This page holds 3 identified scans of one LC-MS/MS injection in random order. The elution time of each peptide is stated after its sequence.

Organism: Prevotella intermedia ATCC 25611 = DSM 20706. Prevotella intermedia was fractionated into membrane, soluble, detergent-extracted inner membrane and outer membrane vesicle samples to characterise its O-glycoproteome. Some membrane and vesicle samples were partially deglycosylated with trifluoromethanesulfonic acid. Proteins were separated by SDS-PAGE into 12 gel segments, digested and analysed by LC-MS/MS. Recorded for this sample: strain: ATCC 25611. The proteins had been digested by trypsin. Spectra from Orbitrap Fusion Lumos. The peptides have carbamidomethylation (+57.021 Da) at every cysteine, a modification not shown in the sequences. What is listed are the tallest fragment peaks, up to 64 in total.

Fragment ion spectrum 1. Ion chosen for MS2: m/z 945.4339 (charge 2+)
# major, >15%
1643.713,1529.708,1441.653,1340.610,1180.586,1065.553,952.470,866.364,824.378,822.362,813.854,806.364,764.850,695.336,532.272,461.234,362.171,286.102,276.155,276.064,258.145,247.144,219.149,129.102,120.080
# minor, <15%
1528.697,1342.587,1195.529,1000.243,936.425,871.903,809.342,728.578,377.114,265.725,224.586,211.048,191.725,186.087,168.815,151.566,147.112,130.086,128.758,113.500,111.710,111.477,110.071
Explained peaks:
ion	m/z
y1 +K	147.112
y2 +E	276.155
y4 +GQ	461.234
y5 +A	532.272
y6 +Y	695.336
y7 +E	824.378
y8 +K	952.470
y9 +L	1065.553
y10 +D	1180.586
y11 +C	1340.610
y12 +T	1441.653
y13 +S	1528.697
y13^2	764.850
y14 +D	1643.713
y14^2	822.362
y15^2 +V	871.903
b2 +FV	247.144
b3 +D	362.171
b10	1195.529
y1-H2O	129.102
y1-NH3	130.086
y2-H2O	258.145
y7-H2O	806.364
y14-NH3^2	813.854
a2	219.149
prec-H2O^2	936.425
GQ internal	186.087
CD internal	276.064
TCD internal	377.114
imm F	120.080
y13 isotope	1529.708
Match: FVDSTCDLKEYAGQEK, 0.99
tR = 31.6 min

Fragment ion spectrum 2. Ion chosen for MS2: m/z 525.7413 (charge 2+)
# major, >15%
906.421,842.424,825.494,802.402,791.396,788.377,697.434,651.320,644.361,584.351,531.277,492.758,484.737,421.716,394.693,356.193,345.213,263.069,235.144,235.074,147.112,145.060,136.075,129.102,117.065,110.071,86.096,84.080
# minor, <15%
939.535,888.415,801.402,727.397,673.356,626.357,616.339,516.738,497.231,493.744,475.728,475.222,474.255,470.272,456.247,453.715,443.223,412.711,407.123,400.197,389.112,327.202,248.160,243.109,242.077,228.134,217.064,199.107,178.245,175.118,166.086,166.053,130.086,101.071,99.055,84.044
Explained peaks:
ion	m/z
y1 +K	147.112
y2 +T	248.160
y3 +P	345.213
y4 +E	474.255
y5 +G	531.277
y6 +L	644.361
y7 +M[Oxidation]	791.396
y8 +N[Deamidated]	906.421
y8^2	453.715
y9^2 +S	497.231
b2 +GS	145.060
b4 +N[Deamidated]M[Oxidation]	407.123
y1-H2O	129.102
y1-NH3	130.086
y3-H2O	327.202
y4-H2O	456.247
y7-CH4SO	727.397
y8-CH4SO	842.424
y8-H2O	888.415
y8-CH4SO^2	421.716
b3-H2O	242.077
b4-H2O	389.112
a2	117.065
prec-CH4SO^2	493.744
prec-H2O^2	516.738
PT internal	199.107
N[Deamidated]M[Oxidation]-CO internal	235.074
N[Deamidated]M[Oxidation] internal	263.069
imm E-H2O	84.044
imm K-NH3	84.080
imm L/I	86.096
Match: GSN[Deamidated]M[Oxidation]LGEPTK, 0.99
tR = 21.9 min

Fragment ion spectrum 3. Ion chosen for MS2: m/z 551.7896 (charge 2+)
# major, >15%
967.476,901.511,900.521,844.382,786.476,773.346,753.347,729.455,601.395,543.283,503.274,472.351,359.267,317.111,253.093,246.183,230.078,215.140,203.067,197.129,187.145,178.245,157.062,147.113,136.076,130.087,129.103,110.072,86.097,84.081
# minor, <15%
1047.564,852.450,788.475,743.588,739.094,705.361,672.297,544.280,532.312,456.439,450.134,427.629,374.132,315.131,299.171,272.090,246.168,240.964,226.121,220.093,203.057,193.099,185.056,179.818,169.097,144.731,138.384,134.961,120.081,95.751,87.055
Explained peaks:
ion	m/z
y1 +K	147.113
y2 +V	246.183
y3 +I	359.267
y4 +I	472.351
y5 +E	601.395
y6 +Q	729.455
y7 +G	786.476
y8 +N	900.521
b2 +SN[Deamidated]	203.067
b3 +N	317.111
b4 +G	374.132
y1-H2O	129.103
y1-NH3	130.087
b2-H2O	185.056
prec-NH3^2	543.283
N[Deamidated]N internal	230.078
GQE internal	315.131
imm K-NH3	84.081
imm L/I	86.097
imm N	87.055
Match: SN[Deamidated]NGQEIIVK, 0.95
tR = 28.6 min